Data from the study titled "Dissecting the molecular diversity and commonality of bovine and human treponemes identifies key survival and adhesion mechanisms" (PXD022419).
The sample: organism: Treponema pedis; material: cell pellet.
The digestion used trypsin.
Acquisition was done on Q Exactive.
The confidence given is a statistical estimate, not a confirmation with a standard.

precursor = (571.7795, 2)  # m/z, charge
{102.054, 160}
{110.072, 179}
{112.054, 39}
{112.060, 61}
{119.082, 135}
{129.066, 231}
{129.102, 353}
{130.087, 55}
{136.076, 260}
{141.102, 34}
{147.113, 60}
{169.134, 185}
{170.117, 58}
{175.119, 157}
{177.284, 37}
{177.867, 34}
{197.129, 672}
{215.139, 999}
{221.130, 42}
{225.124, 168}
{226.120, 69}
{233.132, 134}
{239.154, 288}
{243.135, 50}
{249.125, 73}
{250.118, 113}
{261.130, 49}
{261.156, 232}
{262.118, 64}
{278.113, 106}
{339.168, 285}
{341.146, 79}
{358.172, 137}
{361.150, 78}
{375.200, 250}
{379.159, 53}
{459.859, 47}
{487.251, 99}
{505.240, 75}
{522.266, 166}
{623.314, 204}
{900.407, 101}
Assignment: EINYTFNNK
Probability correct: 99%
PTMs: none | Theoretical neutral mass: 1141.5404 Da | Precursor mass error: +3.5 ppm | Explained intensity: 61% | Observed mass: 1141.544 Da
Fragment annotation: 147.113 [y(1)]; 261.156 [y(2)]; 375.200 [y(3)]; 522.266 [y(4)]; 623.314 [y(5)]; 900.407 [y(7)]; 243.135 [b(2)]; 129.102 [y(1)-H2O]; 130.087 [y(1)-NH3]; 358.172 [y(3)-NH3]; 505.240 [y(4)-NH3]; 225.124 [b(2)-H2O]; 339.168 [b(3)-H2O]; 102.054 [a(1)]; 215.139 [a(2)]; 221.130 [internal-TF-CO]; 249.125 [internal-TF]; 250.118 [internal-NY-CO]; 262.118 [internal-FN]; 278.113 [internal-NY]; 361.150 [internal-NYT-H2O]; 379.159 [internal-NYT]; 136.076 [immonium Y]